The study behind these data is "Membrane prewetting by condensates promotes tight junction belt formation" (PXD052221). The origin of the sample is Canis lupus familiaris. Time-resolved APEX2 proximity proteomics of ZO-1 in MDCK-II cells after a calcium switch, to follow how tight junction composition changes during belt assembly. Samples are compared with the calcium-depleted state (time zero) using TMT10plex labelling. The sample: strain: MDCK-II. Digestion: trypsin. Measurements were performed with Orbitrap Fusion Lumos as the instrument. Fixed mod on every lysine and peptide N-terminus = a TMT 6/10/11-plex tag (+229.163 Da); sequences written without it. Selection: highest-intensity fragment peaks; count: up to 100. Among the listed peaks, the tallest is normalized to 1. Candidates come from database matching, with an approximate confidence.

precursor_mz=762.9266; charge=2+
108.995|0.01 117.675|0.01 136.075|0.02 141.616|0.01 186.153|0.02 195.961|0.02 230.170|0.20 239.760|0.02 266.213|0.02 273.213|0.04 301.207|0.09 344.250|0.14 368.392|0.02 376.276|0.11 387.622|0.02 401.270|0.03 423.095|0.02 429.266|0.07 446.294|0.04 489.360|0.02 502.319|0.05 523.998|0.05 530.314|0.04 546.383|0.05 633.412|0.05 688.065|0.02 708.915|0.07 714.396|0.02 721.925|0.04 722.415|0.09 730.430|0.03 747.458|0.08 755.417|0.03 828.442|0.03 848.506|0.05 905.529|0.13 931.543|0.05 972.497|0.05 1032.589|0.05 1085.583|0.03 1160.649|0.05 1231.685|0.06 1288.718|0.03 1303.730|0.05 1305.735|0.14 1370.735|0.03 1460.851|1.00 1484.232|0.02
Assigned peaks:
376.276,y1 +K
489.360,y2 +I
546.383,y3 +G
633.412,y4 +S
747.458,y5 +N
848.506,y6 +T
301.207,b1 +A
429.266,b2 +Q
530.314,b3 +T
730.430,y5-NH3
931.543,y7-CH4SO
1032.589,y8-CH4SO
1160.649,y9-CH4SO
714.396,b5-CH4SO
828.442,b6-CH4SO
972.497,b8-CH4SO
1085.583,b9-CH4SO
273.213,a1
401.270,a2
502.319,a3
230.170,cleaved tag
Likeliest peptide: AQTM(+15.99)TNSGIK (99%)
Modifications: oxidation on M4
Formula: C58[13C]8H115N15[15N]2O21S
Share of listed intensity explained: 36%
Protein: Aminoacyl tRNA synthetase complex interacting multifunctional protein 1 (AIMP1, A0A8C0TB88)
Neutral mass: 1523.839 Da
Residues the ladder does not order: none